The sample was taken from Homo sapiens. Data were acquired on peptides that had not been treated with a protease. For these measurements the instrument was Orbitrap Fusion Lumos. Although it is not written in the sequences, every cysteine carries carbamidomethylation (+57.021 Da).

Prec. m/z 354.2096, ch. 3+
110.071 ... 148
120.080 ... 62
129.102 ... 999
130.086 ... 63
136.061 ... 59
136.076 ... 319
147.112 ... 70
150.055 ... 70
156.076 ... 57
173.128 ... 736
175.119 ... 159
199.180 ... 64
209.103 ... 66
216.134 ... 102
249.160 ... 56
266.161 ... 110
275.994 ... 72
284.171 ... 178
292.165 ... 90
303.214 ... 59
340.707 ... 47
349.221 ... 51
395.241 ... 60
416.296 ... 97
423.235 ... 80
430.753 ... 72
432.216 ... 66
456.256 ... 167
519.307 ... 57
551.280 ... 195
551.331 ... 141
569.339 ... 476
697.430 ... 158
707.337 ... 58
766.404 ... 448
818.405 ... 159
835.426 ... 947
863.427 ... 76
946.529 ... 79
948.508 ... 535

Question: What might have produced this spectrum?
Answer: SLYKLTAHK
Certainty: confident

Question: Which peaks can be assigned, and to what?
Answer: 129.102 (y1-H2O), 173.128 (a2), 569.339 (y5), 136.076 (immonium Y), 284.171 (y2), 456.256 (y4), 697.430 (y6), 110.071 (immonium H), 551.331 (y5-H2O), 266.161 (y2-H2O), 423.235 (int. LTAH), 430.753 (y7^2), 147.112 (y1), 130.086 (y1-NH3), 349.221 (y6^2), 340.707 (y6-NH3^2)

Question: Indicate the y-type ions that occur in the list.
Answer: y1, y2, y4, y5, y6 and y7.

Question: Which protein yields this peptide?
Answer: Abnormal spindle-like microcephaly-associated protein (ASPM, Q8IZT6), residues 3401 to 3409.

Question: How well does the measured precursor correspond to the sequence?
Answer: The theoretical m/z is 354.2098, which gives an error of -0.7 ppm.

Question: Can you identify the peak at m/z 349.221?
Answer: What appears at m/z 349.221 is y6^2, namely the last 6 residues (KLTAHK), charge 2+.